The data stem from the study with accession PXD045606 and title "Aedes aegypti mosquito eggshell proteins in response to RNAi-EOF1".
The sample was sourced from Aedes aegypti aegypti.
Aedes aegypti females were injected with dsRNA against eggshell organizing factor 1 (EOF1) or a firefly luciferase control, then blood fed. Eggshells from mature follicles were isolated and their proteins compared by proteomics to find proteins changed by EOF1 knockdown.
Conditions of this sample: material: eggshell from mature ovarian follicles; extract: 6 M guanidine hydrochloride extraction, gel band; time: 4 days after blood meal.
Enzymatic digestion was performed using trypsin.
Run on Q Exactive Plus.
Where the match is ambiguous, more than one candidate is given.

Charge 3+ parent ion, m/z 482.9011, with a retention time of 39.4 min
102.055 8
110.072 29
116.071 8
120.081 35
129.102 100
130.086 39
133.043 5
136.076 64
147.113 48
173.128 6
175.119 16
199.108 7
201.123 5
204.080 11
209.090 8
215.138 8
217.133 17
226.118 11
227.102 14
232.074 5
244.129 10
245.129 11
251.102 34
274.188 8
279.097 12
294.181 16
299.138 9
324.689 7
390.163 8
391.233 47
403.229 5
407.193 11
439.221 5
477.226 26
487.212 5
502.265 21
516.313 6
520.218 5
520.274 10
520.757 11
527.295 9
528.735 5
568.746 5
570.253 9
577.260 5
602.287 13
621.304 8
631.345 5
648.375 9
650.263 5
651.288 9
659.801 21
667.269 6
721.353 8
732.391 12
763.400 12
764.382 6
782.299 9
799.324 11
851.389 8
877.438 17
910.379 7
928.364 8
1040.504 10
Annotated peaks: 147.113 y1 | 294.181 y2 | 391.233 y3 | 520.274 y4 | 648.375 y5 | 324.689 y5^2+ | 763.400 y6 | 877.438 y7 | 439.221 y7^2+ | 1040.504 y8 | 520.757 y8^2+ | 602.287 y9^2+ | 659.801 y10^2+ | 244.129 b2 | 407.193 b3 | 570.253 b4 | 799.324 b6 | 528.735 b8^2+ | 577.260 b9^2+ | 129.102 y1-18 | 130.086 y1-17 | 502.265 y4-18 | 631.345 y5-17 | 651.288 y10-17^2+ | 226.118 b2-18 | 227.102 b2-17 | 390.163 b3-17 | 667.269 b5-17 | 782.299 b6-17 | 520.218 b8-17^2+ | 568.746 b9-17^2+ | 477.226 parent-17^3+ | 217.133 int. PF-28 | 245.129 int. PF | 251.102 int. DY-28 | 279.097 int. DY | 487.212 int. NDKE | 102.055 immonium E | 120.081 immonium F | 136.076 immonium Y
What it could be:
* KDYYNDKEPFK, probability 0.99
PTMs: none
Calculated monoisotopic mass: 1445.6827 Da
Precursor mass error: -0.8 ppm
Share of listed intensity explained: 78%
Backbone bonds with an ion: 10 of 10
Precursor neutral mass: 1445.681 Da
Order not shown by the fragments: none